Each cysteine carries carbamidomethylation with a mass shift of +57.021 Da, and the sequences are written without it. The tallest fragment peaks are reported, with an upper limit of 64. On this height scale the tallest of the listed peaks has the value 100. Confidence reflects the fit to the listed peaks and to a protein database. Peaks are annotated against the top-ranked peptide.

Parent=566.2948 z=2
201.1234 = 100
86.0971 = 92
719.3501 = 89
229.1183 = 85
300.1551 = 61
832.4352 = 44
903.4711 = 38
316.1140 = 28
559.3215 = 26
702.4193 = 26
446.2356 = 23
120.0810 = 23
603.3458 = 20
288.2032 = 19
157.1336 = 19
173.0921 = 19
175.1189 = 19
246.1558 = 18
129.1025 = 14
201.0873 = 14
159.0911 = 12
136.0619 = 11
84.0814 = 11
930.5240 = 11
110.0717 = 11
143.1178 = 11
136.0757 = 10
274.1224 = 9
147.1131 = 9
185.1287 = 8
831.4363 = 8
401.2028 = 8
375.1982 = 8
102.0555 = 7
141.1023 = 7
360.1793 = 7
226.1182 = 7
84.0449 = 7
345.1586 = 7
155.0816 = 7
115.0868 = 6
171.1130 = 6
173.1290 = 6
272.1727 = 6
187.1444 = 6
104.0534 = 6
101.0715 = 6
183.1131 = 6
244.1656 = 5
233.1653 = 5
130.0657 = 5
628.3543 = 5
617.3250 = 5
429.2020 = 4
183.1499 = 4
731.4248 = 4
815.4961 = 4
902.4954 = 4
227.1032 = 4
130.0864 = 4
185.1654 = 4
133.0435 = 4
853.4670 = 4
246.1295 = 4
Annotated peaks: E-H2O immonium = 84.04, L/I immonium = 86.10, E immonium = 102.06, C(cam) immonium = 133.04, int LA-CO = 157.13, y1 = 175.12, int LA = 185.13, a2 = 201.12, b2 = 229.12, y2 = 246.16, int IC = 274.12, b3 = 300.16, int AIC = 345.16, y6++ = 360.18, y3 = 375.20, y4 = 446.24, y5 = 559.32, y6 = 719.35, y7 = 832.44, y8 = 903.47
Candidates: {"DLAICLAEAR": "99%"}
Elemental formula: C47H82N14O16S
Monoisotopic mass: 1130.5754 Da
Backbone bonds with an ion: 8 of 9
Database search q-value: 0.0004
Observed mass: 1130.575 Da
Order not shown by the fragments: D1-L2
Probably co-isolated: AEDIVSIDLR [z=2] - b2 = 201.09, y2 = 288.20, b3 = 316.11, y5 = 603.35, y6 = 702.42, y7 = 815.50, y8 = 930.52

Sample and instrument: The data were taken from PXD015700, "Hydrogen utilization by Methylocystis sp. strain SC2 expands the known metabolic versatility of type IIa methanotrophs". This sample is of Methylocystis hydrogenophila origin. The sample: strain: SC2; material: cells. Proteins were digested with trypsin. The mass spectrometer was Q Exactive.